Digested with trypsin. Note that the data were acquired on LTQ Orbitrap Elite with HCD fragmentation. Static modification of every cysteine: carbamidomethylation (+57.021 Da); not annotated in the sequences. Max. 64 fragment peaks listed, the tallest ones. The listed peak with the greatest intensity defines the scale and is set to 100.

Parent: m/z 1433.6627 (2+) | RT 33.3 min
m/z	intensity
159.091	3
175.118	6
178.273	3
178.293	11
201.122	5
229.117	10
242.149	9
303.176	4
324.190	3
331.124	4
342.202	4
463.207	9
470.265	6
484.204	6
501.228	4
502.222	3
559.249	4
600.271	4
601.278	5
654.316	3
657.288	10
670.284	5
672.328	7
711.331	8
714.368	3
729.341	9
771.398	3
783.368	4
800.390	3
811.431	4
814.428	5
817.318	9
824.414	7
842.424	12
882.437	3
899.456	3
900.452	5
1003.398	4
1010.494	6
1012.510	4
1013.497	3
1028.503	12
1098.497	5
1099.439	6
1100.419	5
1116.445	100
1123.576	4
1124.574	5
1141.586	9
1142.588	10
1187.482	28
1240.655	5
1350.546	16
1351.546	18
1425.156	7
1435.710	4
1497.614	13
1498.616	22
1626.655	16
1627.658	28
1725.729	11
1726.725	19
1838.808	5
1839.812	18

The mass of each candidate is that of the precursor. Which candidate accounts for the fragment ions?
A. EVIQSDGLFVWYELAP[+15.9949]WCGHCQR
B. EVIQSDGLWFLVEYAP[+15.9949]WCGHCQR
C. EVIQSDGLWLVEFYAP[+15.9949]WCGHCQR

The answer is C. Counting the matched b and y ions gives 15 for A, 18 for B and 22 for C.

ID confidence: 85%
Runners-up: EVIQSDGLWLVEFYAPW[+15.9949]CGHCQR (5%)
Peak labels for the leading candidate:
immonium W: 159.091
y1+: 175.118
a2+: 201.122
b2+: 229.117
int. IQ: 242.149
y2+: 303.176
b3-H2O+: 324.190
int. QSD: 331.124
b3+: 342.202
y3+: 463.207
b4+: 470.265
y4+: 600.271
y5+: 657.288
b7-H2O+: 711.331
b7+: 729.341
a8+: 814.428
y6+: 817.318
b8-H2O+: 824.414
b8+: 842.424
y7+: 1003.398
b9-H2O+: 1010.494
b9+: 1028.503
y8+: 1116.445
b10-H2O+: 1123.576
b10-H2O+ isotope: 1124.574
b10+: 1141.586
b10+ isotope: 1142.588
y9+: 1187.482
b11+: 1240.655
y10+: 1350.546
y10+ isotope: 1351.546
y11+: 1497.614
y11+ isotope: 1498.616
y12+: 1626.655
y12+ isotope: 1627.658
y13+: 1725.729
y13+ isotope: 1726.725
y14+: 1838.808